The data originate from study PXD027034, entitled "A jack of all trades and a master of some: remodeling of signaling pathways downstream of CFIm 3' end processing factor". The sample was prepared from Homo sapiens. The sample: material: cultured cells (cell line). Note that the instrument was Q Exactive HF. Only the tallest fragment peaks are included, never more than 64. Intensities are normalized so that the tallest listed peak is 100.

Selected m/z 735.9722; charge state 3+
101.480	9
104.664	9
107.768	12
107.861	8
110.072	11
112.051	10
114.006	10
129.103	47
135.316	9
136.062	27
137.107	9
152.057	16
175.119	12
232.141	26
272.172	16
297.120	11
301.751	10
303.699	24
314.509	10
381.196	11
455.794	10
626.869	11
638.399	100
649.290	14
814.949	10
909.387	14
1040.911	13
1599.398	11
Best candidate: unknown